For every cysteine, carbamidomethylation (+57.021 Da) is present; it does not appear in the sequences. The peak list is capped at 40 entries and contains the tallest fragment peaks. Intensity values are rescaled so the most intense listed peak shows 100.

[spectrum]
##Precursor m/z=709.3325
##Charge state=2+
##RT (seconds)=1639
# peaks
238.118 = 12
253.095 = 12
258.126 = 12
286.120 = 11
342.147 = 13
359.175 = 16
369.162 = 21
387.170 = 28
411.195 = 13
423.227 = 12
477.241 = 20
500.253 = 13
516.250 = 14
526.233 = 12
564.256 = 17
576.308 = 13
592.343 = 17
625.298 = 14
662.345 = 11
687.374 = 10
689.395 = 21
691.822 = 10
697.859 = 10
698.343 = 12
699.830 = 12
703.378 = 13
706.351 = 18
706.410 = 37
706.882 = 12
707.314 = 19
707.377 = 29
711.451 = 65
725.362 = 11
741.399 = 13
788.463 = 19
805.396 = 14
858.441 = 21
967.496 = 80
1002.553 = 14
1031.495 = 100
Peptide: GPMTPEQLNM[Oxidation]QR
Match confidence: 90%
PTMs: oxidation on M10; Calculated monoisotopic mass: 1416.6490 Da; Precursor error: +1.0 ppm; Matched intensity: 40%; Backbone bonds with an ion: 4 of 11; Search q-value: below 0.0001
Fragment matches: a_3 258.13, b_3 286.12, a_4 359.18, b_4-H2O 369.16, b_4 387.17, y_8^2+ 516.25, y_4 564.26, y_6-CH4SO 741.40, y_6 805.40, y_8-CH4SO 967.50, y_8 1031.50

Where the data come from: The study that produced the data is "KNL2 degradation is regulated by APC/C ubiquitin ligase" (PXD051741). Material from Arabidopsis thaliana was analysed. The sample: extract: IgG bead affinity purification, in-gel tryptic digest. Digestion protease: trypsin. The data come from maXis.